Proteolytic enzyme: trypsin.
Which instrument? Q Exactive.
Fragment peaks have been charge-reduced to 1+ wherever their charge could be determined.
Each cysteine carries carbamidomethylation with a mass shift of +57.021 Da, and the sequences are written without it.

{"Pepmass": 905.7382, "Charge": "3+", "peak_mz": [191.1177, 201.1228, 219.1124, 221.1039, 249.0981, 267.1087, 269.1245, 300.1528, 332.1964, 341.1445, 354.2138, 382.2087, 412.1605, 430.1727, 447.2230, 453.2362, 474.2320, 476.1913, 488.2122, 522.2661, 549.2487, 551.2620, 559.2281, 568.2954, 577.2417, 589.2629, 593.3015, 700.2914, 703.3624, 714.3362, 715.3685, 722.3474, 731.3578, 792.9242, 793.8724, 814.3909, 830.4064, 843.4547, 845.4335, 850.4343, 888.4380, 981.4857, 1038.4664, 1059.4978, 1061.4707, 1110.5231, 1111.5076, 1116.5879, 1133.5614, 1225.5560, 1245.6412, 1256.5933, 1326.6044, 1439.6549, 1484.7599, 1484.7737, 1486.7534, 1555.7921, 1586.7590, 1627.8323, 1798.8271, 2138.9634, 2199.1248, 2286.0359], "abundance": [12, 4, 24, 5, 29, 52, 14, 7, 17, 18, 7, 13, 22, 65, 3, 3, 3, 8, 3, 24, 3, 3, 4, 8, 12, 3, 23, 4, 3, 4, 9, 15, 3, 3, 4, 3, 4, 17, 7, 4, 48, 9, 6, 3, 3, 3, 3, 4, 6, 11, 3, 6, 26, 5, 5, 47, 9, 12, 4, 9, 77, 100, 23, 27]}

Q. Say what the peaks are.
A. [(2138.9634, "y18"), (1798.8271, "y15"), (430.1727, "b3"), (267.1087, "b2"), (249.0981, "b2-H2O"), (2286.0359, "y19"), (1326.6044, "y11"), (522.2661, "y4"), (593.3015, "y5"), (412.1605, "b3-H2O"), (341.1445, "int PQD"), (722.3474, "y6"), (577.2417, "b4"), (1225.5560, "y10"), (981.4857, "y8"), (1439.6549, "y12"), (793.8724, "y13++"), (850.4343, "y7"), (1586.7590, "y13"), (700.2914, "int PQDPDF"), (559.2281, "b4-H2O"), (1061.4707, "y18-NH3++"), (488.2122, "int FPQD"), (549.2487, "a4"), (1110.5231, "y9")]

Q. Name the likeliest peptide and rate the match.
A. EHYFPQDPDFITDEMKEAPSYR
Certainty: 99%